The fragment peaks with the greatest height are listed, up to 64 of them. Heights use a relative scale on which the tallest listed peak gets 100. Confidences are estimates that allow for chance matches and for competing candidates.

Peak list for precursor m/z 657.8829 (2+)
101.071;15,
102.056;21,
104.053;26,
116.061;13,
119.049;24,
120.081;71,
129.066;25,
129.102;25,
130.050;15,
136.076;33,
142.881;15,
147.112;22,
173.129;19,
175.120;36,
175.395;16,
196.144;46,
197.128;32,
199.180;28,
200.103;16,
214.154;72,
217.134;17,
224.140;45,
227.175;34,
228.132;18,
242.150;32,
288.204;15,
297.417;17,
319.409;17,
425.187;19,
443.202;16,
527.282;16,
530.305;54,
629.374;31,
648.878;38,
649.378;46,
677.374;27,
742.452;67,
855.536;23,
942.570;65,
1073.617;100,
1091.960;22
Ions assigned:
ion	m/z
y1 +R	175.120
y2 +L	288.204
y4 +NQ	530.305
y5 +V	629.374
y6 +L	742.452
y7 +L	855.536
y8 +S	942.570
y9 +M	1073.617
b2 +QI	242.150
b2-H2O	224.140
b4-NH3	443.202
a1	101.071
a2	214.154
precursor-H2O++	648.878
precursor-NH3++	649.378
internal-LL-CO	199.180
internal-LL	227.175
immonium M	104.053
Top candidate: QIMSLLVNQLR 99%
Modifications: none; Matched intensity: 58%; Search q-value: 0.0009; Source protein: NlpB/DapX lipofamily protein (C7S16_0402, A0AAW9CZG2); Residues: 391-401; Taxon: Burkholderia thailandensis; Neutral mass: 1313.751 Da

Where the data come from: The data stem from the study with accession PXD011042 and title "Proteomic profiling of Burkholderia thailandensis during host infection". Species listed for the study: Homo sapiens and Burkholderia thailandensis. Sample details: extract: total lysate (input); fraction: gel band 9. The protein sample was treated with trypsin for digestion. Run on Q Exactive.